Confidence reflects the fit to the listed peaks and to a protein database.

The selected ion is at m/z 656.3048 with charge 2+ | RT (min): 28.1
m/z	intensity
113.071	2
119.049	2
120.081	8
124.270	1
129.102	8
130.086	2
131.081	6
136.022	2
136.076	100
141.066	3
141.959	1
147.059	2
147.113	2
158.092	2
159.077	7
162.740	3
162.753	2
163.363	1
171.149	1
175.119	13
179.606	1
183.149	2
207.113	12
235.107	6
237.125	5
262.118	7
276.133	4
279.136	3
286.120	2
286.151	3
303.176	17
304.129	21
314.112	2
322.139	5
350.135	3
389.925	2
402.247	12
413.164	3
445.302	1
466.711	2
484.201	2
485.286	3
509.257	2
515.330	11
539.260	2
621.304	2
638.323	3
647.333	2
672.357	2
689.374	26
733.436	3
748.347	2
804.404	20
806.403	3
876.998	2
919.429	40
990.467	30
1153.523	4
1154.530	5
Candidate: GTYADDC[+71.0371]LVQR - very likely, 90%
Calculated mass: 1310.5925 Da
Precursor mass error: +1.9 ppm
Explained intensity: 78%
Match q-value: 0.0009
Organism: Homo sapiens
Order not fixed by the main ion series: G1-T2
Peak labels: a2 = 131.081; imm(Y) = 136.076; b2-H2O = 141.066; y1-NH3 = 158.092; b2 = 159.077; y1 = 175.119; int(YA-CO) = 207.113; int(YA) = 235.107; y2-NH3 = 286.151; y2 = 303.176; b3-H2O = 304.129; b3 = 322.139; int(YAD) = 350.135; y3 = 402.247; y4 = 515.330; y5 = 689.374; y6 = 804.404; y7 = 919.429; y8 = 990.467; y9 = 1153.523; y9 isotope = 1154.530

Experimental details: Origin (species): Homo sapiens. Digestion: trypsin. Peptides were fragmented with HCD and the spectra were recorded on Orbitrap Exploris 240.